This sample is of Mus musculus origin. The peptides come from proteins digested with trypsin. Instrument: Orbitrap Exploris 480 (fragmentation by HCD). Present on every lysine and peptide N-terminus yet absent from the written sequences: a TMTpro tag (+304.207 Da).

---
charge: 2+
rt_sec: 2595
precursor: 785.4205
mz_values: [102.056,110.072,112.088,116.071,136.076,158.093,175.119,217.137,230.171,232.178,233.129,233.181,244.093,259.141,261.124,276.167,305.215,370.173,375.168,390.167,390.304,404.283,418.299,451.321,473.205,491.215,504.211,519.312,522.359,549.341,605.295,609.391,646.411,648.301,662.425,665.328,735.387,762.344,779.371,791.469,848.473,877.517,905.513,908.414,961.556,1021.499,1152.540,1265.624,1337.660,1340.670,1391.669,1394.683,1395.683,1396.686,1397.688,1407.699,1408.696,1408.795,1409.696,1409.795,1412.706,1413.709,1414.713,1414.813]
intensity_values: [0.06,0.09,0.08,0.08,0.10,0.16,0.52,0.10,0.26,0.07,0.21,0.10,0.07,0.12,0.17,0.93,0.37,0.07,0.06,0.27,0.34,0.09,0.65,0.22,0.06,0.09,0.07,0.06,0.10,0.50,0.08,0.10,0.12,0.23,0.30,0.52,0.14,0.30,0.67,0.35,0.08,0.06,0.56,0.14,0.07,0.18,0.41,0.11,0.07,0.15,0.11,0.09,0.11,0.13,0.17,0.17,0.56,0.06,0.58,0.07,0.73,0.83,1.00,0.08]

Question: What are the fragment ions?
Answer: 175.119 is y1 | 276.167 is y2 | 665.328 is y5 | 779.371 is y6 | 908.414 is y7 | 1021.499 is y8 | 1152.540 is y9 | 418.299 is b1 | 549.341 is b2 | 662.425 is b3 | 791.469 is b4 | 905.513 is b5 | 158.093 is y1-NH3 | 259.141 is y2-NH3 | 648.301 is y5-NH3 | 762.344 is y6-NH3 | 390.304 is a1 | 877.517 is a5 | 233.129 is internal-PY-CO | 244.093 is internal-EN | 261.124 is internal-PY | 375.168 is internal-NPY | 390.167 is internal-PYE | 491.215 is internal-PYET | 504.211 is internal-ENPY | 102.056 is imm E | 112.088 is imm R-NH3 | 136.076 is imm Y | 305.215 is cleaved tag

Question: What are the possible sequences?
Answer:
- LMIENPYETR, near certain

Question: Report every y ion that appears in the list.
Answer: y1, y2, y5, y6, y7, y8 and y9.